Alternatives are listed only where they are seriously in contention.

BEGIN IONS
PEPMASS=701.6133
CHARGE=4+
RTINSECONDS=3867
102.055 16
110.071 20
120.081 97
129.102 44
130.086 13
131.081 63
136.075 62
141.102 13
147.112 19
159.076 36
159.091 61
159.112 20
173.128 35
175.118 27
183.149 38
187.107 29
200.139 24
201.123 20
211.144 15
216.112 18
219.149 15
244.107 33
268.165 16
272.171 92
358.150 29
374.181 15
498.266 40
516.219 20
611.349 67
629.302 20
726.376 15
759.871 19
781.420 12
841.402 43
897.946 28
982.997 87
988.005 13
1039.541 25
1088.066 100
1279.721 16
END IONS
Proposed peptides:
  SAGWNIPM[+31.9898]AKLYKELPDPQESIQR, less likely
Precursor neutral mass: 2802.424 Da
Fragment annotation:
- immonium E, 102.055
- a2, 131.081
- immonium Y, 136.075
- b2, 159.076
- immonium W, 159.091
- y1, 175.118
- int GWN, 358.150
- b13(3+), 498.266
- b5, 516.219
- b6, 629.302
- y17(2+), 1039.541
- y18(2+), 1088.066

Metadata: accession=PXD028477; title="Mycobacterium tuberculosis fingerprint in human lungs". The study covers Homo sapiens and Mycobacterium tuberculosis H37Rv. Sample details: material: exhaled breath condensate; extract: total protein, trypsin digest. The enzyme used for digestion was trypsin. MS used: Q Exactive HF-X.